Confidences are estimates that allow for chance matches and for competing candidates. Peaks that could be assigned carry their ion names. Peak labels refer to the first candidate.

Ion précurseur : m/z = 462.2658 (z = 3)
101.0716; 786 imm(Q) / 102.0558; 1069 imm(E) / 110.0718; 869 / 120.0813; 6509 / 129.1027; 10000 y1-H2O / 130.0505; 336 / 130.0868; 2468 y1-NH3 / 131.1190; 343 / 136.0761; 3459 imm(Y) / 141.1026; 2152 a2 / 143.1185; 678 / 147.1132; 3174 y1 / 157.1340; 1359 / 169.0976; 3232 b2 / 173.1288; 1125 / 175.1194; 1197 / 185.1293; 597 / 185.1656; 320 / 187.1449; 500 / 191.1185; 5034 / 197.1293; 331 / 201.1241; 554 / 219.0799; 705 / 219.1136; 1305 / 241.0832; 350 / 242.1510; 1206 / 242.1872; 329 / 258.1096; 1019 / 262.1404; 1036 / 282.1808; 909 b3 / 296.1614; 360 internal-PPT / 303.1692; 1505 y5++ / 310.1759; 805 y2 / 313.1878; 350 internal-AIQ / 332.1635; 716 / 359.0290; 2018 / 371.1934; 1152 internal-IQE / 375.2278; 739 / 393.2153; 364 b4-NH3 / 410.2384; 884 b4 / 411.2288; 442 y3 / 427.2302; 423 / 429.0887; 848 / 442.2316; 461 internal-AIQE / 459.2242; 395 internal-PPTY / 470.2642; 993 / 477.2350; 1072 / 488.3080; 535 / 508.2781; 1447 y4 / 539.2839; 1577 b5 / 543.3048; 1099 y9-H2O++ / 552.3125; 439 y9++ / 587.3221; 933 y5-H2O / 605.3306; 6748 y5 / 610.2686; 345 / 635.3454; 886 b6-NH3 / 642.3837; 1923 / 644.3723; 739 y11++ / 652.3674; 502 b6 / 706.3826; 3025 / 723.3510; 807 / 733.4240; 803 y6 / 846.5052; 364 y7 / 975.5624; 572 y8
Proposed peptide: PAIQELKPPTYK, 99%
Bond coverage: 11 of 11; Source protein: Small ribosomal subunit protein mS22 (MRPS22, P82650); Position in protein: 93-104; Protein's organism: Homo sapiens; Measured neutral mass: 1383.776 Da

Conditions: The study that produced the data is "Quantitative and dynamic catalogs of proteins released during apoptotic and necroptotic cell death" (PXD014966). The sample originates from Homo sapiens. The sample: treatment: vehicle (DMSO); time: 7 h; method: label-free. The peptides result from digestion with trypsin. The experiment used HCD for fragmentation.